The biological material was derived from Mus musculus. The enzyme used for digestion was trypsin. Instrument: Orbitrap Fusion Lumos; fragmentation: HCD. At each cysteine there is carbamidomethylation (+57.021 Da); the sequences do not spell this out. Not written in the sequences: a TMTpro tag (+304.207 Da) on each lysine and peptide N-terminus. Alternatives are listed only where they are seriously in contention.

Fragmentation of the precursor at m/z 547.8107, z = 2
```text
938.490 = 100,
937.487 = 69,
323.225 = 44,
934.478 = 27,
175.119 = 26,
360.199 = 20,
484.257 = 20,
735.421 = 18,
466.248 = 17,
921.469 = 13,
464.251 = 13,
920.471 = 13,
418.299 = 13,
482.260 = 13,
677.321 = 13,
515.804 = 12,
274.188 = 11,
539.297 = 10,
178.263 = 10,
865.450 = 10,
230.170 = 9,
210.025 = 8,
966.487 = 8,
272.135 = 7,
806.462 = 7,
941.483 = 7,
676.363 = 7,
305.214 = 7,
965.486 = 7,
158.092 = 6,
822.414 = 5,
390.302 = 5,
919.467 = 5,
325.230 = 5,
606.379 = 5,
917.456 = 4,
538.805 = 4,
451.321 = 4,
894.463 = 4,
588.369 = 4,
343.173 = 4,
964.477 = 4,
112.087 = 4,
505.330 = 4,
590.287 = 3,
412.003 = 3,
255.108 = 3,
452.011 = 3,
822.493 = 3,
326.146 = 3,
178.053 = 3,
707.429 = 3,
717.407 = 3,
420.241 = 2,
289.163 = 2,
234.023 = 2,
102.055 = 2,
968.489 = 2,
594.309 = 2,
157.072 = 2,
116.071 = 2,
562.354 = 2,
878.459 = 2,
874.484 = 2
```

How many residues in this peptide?
7 residues.

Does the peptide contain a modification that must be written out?
No modification to report.

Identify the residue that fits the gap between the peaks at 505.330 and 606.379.
The gap equals 101.049 and corresponds to threonine (T), which has a residue mass of 101.048.

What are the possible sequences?
- ISTEANR (0.99)

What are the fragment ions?
- 175.119: y1
- 360.199: y3
- 735.421: b4
- 418.299: b1
- 677.321: y6
- 539.297: p-NH3^2
- 272.135: y2-NH3
- 806.462: b5
- 305.214: intact tag
- 158.092: y1-NH3
- 390.302: a1
- 606.379: b3
- 538.805: p-H2O^2
- 588.369: b3-H2O
- 343.173: y3-NH3
- 112.087: imm(R-NH3)
- 505.330: b2
- 590.287: y5
- 707.429: a4
- 717.407: b4-H2O
- 289.163: y2
- 102.055: imm(E)

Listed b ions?
b1, b2, b3, b4 and b5.

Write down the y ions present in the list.
y1, y2, y3, y5 and y6.

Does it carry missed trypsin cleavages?
None.